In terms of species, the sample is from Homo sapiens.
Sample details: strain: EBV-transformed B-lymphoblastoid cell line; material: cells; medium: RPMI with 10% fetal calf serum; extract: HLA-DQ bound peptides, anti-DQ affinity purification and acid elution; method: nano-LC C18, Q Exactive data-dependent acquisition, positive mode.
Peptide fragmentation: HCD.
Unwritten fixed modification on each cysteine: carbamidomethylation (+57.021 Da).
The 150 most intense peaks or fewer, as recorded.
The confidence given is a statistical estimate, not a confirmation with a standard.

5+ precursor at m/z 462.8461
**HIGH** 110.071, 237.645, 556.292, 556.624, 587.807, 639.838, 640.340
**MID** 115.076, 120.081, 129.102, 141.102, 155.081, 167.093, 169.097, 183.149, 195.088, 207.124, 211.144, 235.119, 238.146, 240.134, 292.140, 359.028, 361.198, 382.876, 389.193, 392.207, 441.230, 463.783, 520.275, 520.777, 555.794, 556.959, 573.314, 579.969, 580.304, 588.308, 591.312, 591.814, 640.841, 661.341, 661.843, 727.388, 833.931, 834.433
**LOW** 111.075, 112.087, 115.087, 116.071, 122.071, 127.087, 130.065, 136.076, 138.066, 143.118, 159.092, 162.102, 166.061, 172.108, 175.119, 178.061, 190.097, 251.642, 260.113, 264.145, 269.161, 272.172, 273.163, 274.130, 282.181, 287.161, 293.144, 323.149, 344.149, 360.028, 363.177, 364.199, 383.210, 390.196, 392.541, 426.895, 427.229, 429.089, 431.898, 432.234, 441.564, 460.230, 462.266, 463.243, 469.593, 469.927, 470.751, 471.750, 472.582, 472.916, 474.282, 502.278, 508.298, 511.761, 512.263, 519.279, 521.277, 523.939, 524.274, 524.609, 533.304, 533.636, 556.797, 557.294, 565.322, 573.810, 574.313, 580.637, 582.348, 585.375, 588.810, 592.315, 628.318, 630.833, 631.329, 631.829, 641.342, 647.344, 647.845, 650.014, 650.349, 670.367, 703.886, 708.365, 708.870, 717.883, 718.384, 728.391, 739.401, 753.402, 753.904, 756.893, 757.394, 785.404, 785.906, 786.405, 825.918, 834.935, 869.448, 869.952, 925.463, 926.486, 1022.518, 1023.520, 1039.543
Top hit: APGHPLAPGPHPAAPSSWGPRPR
Reliability: almost certain
Modifications: none | Formula: C105H156N34O26 | Calculated monoisotopic mass: 2309.1930 Da | Measured neutral mass: 2309.194 Da
Interpreted peaks: 175.119 is y1, 272.172 is y2, 582.348 is y5, 1039.543 is y9, 520.275 is y9(2+), 555.794 is y10(2+), 591.312 is y11(2+), 639.838 is y12(2+), 426.895 is y12(3+), 708.365 is y13(2+), 472.582 is y13(3+), 756.893 is y14(2+), 785.404 is y15(2+), 523.939 is y15(3+), 833.931 is y16(2+), 556.292 is y16(3+), 869.448 is y17(2+), 579.969 is y17(3+), 650.014 is y19(3+), 169.097 is b2, 363.177 is b4, 460.230 is b5, 573.314 is b6, 287.161 is b6(2+), 628.318 is b20(3+), 508.298 is y4-NH3, 565.322 is y5-NH3, 925.463 is y8-NH3, 1022.518 is y9-NH3, 511.761 is y9-NH3(2+), 630.833 is y12-H2O(2+), 631.329 is y12-NH3(2+), 141.102 is a2, 432.234 is a5, 127.087 is internal PG-CO, 155.081 is internal PG, 167.093 is internal GH-CO, 183.149 is internal PL-CO, 195.088 is internal GH, 207.124 is internal HP-CO, 211.144 is internal PL, 235.119 is internal HP, 240.134 is internal PAA, 282.181 is internal PLA, 292.140 is internal PGH, 389.193 is internal PGHP, 502.278 is internal PGHPL, 110.071 is H immonium, 112.087 is R-NH3 immonium, 159.092 is W immonium, 111.075 is H immonium 13C, 293.144 is internal PGH 13C, 390.196 is internal PGHP 13C, 427.229 is y12(3+) 13C, 472.916 is y13(3+) 13C, 512.263 is y9-NH3(2+) 13C, 520.777 is y9(2+) 13C, 521.277 is y9(2+) 13C2, 524.274 is y15(3+) 13C, 524.609 is y15(3+) 13C2, 556.624 is y16(3+) 13C, 556.959 is y16(3+) 13C2, 557.294 is y16(3+) 13C3, 574.313 is b6 13C, 580.304 is y17(3+) 13C, 580.637 is y17(3+) 13C2, 591.814 is y11(2+) 13C, 592.315 is y11(2+) 13C2, 631.829 is y12-NH3(2+) 13C, 640.340 is y12(2+) 13C, 640.841 is y12(2+) 13C2, 641.342 is y12(2+) 13C3, 650.349 is y19(3+) 13C, 708.870 is y13(2+) 13C, 757.394 is y14(2+) 13C, 785.906 is y15(2+) 13C, 786.405 is y15(2+) 13C2, 834.433 is y16(2+) 13C, 834.935 is y16(2+) 13C2, 869.952 is y17(2+) 13C, 1023.520 is y9-NH3 13C